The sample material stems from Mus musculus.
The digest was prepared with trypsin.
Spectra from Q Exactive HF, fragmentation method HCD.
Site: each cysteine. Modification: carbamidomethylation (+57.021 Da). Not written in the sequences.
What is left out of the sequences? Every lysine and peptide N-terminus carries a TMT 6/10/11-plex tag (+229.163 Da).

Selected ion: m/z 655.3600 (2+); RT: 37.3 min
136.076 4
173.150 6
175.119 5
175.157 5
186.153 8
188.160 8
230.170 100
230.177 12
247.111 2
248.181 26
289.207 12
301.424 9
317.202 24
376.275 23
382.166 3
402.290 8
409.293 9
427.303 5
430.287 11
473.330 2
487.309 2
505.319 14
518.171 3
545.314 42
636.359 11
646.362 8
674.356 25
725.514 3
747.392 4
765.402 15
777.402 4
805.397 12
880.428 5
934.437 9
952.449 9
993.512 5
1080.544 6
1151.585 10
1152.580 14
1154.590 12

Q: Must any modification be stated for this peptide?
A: No modifications to list.

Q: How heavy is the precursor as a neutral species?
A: The calculation (m/z − 1.00728) × 2 returns 1308.705 Da.

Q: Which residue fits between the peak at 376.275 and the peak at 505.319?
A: Peak-to-peak difference 129.044; matches glutamate (E), residue mass 129.043.

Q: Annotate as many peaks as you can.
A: 376.28 y1 +K, 505.32 y2 +E, 636.36 y3 +M, 765.40 y4 +E, 880.43 y5 +D, 993.51 y6 +L, 317.20 b1 +S, 430.29 b2 +L, 545.31 b3 +D, 674.36 b4 +E, 805.40 b5 +M, 934.44 b6 +E, 487.31 y2-H2O, 747.39 y4-H2O, 289.21 a1, 402.29 a2, 646.36 a4, 777.40 a5, 230.17 cleaved tag

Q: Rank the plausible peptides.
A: SLDEMEK, probability 99%

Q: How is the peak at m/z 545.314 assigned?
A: The signal at m/z 545.314 is annotated b3: the first 3 residues (SLD), charge 1+.